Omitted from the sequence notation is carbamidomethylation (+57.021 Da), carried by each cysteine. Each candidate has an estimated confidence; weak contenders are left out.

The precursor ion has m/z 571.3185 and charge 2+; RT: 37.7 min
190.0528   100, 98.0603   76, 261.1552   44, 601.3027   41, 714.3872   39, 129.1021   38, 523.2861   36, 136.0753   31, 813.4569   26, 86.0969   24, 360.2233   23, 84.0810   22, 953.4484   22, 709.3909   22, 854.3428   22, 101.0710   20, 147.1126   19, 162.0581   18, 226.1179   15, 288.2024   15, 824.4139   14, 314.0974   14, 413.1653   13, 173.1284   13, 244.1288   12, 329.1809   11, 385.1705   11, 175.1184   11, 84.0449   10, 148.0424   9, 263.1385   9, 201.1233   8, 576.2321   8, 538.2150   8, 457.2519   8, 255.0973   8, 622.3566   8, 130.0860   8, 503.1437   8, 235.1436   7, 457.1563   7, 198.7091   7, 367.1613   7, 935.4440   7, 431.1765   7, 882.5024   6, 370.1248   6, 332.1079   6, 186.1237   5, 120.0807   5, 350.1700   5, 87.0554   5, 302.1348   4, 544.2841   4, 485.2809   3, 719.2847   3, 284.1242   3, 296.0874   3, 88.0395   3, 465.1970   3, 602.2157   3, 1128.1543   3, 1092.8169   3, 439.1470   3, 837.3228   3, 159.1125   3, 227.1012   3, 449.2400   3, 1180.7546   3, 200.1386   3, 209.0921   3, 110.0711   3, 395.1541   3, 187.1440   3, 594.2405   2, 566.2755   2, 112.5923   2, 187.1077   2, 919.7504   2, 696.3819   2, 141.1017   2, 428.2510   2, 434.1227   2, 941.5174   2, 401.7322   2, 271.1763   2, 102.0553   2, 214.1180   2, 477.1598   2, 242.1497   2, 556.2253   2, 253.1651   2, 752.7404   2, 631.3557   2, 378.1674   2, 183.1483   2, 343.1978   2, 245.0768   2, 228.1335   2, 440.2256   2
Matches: {"SLQVLGSPQGR": "firm, 99%"}
Formula: C48H84N16O16 | Theoretical neutral mass: 1140.6251 Da | Share of listed intensity explained: 21% | Source protein: Putative sperm nuclear basic protein PL-I isoform PLIb (A0A3Q0KTJ0) | Residues: 203-213 | Species: Schistosoma mansoni
Peak labels: {"84.04": "immonium Q-NH3", "86.10": "immonium L/I", "101.07": "immonium Q", "173.13": "a2+", "175.12": "y1+", "201.12": "b2+", "329.18": "b3+", "428.25": "b4+", "440.23": "y4-NH3+", "457.25": "y4+", "544.28": "y5+", "601.30": "y6+", "696.38": "y7-H2O+", "714.39": "y7+", "813.46": "y8+", "941.52": "y9+"}

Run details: organism=Schistosoma mansoni. Recorded for this sample: material: esophageal fragment of adult worm; time: adult, 45 days after mouse infection. The digest was prepared with trypsin. The mass spectrometer was Q Exactive HF.